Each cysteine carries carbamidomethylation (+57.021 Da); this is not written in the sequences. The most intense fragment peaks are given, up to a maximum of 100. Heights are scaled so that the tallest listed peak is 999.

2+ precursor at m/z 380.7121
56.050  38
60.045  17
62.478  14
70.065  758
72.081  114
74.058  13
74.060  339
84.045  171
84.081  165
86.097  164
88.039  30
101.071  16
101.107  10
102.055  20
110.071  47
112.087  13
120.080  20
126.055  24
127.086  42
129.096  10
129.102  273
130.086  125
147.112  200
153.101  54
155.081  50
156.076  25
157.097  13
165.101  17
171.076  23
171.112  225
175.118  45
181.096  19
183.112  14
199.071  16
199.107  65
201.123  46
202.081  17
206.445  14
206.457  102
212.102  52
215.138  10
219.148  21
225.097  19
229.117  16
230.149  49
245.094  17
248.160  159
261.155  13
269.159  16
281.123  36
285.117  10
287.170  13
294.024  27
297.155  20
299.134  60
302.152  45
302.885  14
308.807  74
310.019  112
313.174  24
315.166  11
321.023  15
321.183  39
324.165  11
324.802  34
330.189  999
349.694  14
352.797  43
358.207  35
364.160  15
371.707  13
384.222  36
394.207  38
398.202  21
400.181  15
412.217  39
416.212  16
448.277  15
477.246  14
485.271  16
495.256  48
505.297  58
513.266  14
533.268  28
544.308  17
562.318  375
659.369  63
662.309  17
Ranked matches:
- TPGGSITK - 0.99
Mods: none
Elemental formula: C32H57N9O12
Precursor mass error: -4.0 ppm
Backbone bonds with an ion: 7 of 7
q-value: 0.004
Species: Mus musculus
Termini: one end was not made by the enzyme
Explained peaks: 147.112: y1, 248.160: y2, 448.277: y4, 505.297: y5, 562.318: y6, 659.369: y7, 330.189: y7^2, 199.107: b2, 400.181: b5, 513.266: b6, 129.102: y1-H2O, 130.086: y1-NH3, 230.149: y2-H2O, 544.308: y6-H2O, 321.183: y7-H2O^2, 181.096: b2-H2O, 495.256: b6-H2O, 74.060: a1, 171.112: a2, 485.271: a6, 371.707: precursor-H2O^2, 127.086: internal PG-CO, 155.081: internal PG, 183.112: internal SI-H2O, 201.123: internal SI, 202.081: internal GGS, 212.102: internal PGG, 215.138: internal IT, 299.134: internal PGGS, 315.166: internal GGSI, 412.217: internal PGGSI, 60.045: imm S, 70.065: imm P, 84.081: imm K-NH3, 86.097: imm L/I, 101.107: imm K

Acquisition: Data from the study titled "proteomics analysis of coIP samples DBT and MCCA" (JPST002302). Species sampled: Mus musculus. Sample details: genotype: wild type; treatment: anti-MCCA antibody pull-down. The proteins had been digested by trypsin. Instrument: Q Exactive, HCD.